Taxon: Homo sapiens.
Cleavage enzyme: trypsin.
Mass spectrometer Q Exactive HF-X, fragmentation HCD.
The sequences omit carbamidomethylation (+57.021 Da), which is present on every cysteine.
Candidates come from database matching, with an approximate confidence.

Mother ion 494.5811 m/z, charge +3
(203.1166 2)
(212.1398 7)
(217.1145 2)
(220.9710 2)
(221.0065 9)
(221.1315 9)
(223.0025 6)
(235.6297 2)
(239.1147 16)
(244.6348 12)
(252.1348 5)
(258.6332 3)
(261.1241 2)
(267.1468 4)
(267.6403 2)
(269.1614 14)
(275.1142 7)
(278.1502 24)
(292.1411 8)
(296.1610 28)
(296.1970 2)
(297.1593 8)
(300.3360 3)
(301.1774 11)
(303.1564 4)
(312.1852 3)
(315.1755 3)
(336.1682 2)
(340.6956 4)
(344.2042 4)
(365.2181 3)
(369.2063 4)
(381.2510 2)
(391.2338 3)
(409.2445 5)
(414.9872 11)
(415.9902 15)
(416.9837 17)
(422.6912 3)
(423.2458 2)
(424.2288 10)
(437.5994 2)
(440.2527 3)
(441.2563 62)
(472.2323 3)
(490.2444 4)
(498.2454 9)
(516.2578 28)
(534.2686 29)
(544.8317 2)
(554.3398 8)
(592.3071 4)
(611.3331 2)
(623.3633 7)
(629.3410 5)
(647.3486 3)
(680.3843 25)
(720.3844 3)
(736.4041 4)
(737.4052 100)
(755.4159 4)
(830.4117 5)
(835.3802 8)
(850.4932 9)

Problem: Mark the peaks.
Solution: 217.1145 is b_4++; 221.1315 is y_3++; 239.1147 is b_2; 258.6332 is b_5-H2O++; 261.1241 is int(PY); 267.6403 is b_5++; 269.1614 is y_4-NH3++; 278.1502 is int(TPP-H2O); 296.1610 is int(TPP); 312.1852 is y_5-H3PO4++; 315.1755 is b_6-H2O++; 336.1682 is b_3; 340.6956 is y_6-H3PO4++; 344.2042 is y_2; 369.2063 is y_7-H3PO4++; 409.2445 is int(PPTI); 423.2458 is y_3-H2O; 424.2288 is y_3-NH3; 441.2563 is y_3; 516.2578 is b_5-H2O; 534.2686 is b_5; 554.3398 is y_4; 623.3633 is y_5-H3PO4; 629.3410 is b_6-H2O; 647.3486 is b_6; 680.3843 is y_6-H3PO4; 737.4052 is y_7-H3PO4; 830.4117 is b_9-H3PO4; 835.3802 is y_7; 850.4932 is y_8-H3PO4

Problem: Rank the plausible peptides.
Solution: HTPPTIGGS[Phospho]LPYR[Label:13C(6)], 0.99

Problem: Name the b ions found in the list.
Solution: b2, b3, b4, b5 and b6.